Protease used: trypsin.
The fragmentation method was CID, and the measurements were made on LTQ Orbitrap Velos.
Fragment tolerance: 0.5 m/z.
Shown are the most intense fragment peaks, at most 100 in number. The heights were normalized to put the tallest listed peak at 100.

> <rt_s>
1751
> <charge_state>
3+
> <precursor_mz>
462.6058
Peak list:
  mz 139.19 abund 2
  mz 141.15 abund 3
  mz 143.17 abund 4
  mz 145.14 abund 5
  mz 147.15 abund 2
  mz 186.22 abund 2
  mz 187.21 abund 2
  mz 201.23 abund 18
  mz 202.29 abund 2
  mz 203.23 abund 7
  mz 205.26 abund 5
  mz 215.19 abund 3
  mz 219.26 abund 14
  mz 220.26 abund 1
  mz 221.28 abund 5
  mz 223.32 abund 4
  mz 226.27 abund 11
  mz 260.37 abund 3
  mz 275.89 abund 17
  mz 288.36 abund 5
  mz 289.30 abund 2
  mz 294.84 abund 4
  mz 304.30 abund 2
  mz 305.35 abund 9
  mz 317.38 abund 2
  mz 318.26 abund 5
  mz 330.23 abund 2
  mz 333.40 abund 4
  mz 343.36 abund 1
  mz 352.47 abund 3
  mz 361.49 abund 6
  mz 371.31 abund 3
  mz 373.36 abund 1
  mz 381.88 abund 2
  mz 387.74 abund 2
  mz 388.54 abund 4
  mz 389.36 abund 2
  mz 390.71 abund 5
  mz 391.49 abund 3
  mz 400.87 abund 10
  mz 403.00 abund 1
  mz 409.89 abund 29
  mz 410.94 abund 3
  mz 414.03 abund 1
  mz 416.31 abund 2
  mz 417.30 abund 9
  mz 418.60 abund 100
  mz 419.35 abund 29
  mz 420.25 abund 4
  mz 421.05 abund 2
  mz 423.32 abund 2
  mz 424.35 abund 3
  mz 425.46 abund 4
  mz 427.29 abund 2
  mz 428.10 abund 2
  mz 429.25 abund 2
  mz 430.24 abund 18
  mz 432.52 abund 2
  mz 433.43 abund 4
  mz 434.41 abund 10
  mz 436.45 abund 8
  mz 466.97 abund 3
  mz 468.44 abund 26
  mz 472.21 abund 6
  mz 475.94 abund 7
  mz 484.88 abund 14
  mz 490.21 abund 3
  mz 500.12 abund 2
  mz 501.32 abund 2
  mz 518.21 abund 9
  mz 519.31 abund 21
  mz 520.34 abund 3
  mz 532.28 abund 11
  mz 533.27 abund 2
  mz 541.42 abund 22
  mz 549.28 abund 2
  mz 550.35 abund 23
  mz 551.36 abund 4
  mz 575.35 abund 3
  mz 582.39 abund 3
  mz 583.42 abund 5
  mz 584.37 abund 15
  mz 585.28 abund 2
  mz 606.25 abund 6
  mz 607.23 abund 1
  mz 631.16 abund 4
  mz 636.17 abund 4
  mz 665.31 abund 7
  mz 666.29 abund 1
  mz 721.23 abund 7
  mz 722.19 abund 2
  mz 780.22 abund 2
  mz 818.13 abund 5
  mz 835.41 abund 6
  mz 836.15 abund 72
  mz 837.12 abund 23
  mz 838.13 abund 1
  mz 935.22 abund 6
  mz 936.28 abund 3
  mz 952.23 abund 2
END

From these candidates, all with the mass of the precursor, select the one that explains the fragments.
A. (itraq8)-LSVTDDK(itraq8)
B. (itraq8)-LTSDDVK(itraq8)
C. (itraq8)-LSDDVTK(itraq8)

(itraq8)-LTSDDVK(itraq8), listed as B. The number of matched b and y ions is 5 for A, 15 for B and 4 for C.

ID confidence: 95%
Ions assigned:
226.27,y(1)^2
275.89,y(2)^2
390.71,y(4)^2
409.89,b(5)-H2O^2
418.60,b(5)^2
434.41,y(5)^2
468.44,b(6)^2
484.88,y(6)^2
519.31,b(2)
520.34,b(2) M+1
532.28,y(2)-H2O
533.27,y(2)-H2O M+1
550.35,y(2)
551.36,y(2) M+1
606.25,b(3)
607.23,b(3) M+1
665.31,y(3)
666.29,y(3) M+1
721.23,b(4)
722.19,b(4) M+1
836.15,b(5)
837.12,b(5) M+1